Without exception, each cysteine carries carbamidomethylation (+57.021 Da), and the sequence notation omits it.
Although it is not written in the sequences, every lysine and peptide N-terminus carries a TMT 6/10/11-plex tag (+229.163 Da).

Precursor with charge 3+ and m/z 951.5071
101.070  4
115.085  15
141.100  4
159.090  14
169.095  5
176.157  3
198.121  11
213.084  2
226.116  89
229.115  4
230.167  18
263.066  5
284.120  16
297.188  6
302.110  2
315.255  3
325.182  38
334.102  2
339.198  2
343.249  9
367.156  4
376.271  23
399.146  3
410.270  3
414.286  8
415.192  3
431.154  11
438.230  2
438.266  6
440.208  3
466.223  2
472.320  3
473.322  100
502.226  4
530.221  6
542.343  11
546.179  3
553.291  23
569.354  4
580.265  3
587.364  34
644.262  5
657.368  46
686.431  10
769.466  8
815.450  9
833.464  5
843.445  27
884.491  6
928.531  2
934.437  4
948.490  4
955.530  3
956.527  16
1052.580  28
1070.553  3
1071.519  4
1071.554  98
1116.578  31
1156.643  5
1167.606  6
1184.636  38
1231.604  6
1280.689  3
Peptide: LAQDWLDIPQVLDPADM(+15.99)VNPK - very high
Modifications: oxidation on M17; Molecular formula: C123[13C]8H208N28[15N]2O38S; Calculated mass: 2851.5196 Da; Mass error: -7.0 ppm; Organism: Nematostella vectensis; Observed mass: 2851.499 Da; Order not fixed by the main ion series: P9-L12, P14-A15
Explained peaks: y1 376.271, y2 473.322, y3 587.364, y4 686.431, y5 833.464, y6 948.490, y8 1116.578, y9 1231.604, b1 343.249, b2 414.286, b3 542.343, b4 657.368, b5 843.445, b6 956.527, b7 1071.554, b8 1184.636, y3-H2O 569.354, y5-CH4SO 769.466, y6-CH4SO 884.491, y7-CH4SO 955.530, y8-CH4SO 1052.580, y10-CH4SO 1280.689, b8-NH3 1167.606, a1 315.255, a5 815.450, a6 928.531, a8 1156.643, PA-CO internal 141.100, PA internal 169.095, PQ-CO internal 198.121, DP internal 213.084, PQ internal 226.116, LD internal 229.115, DM(+15.99) internal 263.066, DPA internal 284.120, DW internal 302.110, PQV internal 325.182, ADM(+15.99) internal 334.102, IPQ internal 339.198, DPAD internal 399.146, DWL internal 415.192, PADM(+15.99) internal 431.154, IPQV internal 438.266, DWLD internal 530.221, PQVLD internal 553.291, PADM(+15.99)VN internal 644.262, imm. Q 101.070, imm. W 159.090, tag ion 230.167

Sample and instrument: Species of origin: Nematostella vectensis. Sample conditions: material: decellularized mesoglea (extracellular matrix). Digest: trypsin. Instrument of acquisition: Q Exactive.